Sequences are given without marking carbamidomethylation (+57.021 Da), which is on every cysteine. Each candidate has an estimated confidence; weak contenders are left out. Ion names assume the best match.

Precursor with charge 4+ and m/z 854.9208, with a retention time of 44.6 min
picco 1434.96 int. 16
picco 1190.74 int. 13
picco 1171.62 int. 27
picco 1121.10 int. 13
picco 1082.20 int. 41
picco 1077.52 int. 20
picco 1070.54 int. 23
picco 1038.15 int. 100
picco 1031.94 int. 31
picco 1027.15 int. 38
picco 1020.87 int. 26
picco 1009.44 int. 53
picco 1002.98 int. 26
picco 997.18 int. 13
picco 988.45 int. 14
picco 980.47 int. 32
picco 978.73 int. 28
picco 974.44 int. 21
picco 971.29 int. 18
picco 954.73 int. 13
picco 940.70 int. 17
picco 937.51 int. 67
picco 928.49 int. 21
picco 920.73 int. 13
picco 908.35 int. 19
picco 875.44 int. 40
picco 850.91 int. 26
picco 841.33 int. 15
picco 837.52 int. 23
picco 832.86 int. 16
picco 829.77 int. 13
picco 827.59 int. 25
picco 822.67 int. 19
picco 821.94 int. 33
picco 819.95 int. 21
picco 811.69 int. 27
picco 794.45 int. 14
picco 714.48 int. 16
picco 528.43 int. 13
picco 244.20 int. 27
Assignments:
mz,ion
244.20,y_2+
528.43,y_5+
714.48,y_7+
794.45,b_8+
827.59,y_8+
837.52,b_17++
875.44,y_26+++
908.35,y_27+++ or y_9-H2O+
920.73,y_18-H2O++
937.51,y_28+++
1020.87,b_31+++ or y_20-NH3++
1038.15,y_31+++
1070.54,y_11+
1077.52,y_21++
1121.10,y_22++
1171.62,y_12+
Interpretation: SSMSSQSVTSGHSPAKNDLESKTGSVIADGNIPK (confidence 0.90)
Modified residues: none | Monoisotopic mass: 3415.6525 Da | Mass error: +0.5 ppm | Share of listed intensity explained: 45% | Bond coverage: 12 of 33 | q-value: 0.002 | Measured neutral mass: 3415.654 Da | Order taken from the database: S1-M3, S4-Q6, S7-V8, T9-H12, P14-N17, D18-K22, G24-V26, A28-D29, G30-I32, P33-K34

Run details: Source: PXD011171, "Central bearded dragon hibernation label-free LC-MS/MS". Sample: Pogona vitticeps. The protease here was trypsin. Instrument | Orbitrap Fusion Lumos. Fragments were measured at unit resolution, so match them within 0.5 m/z.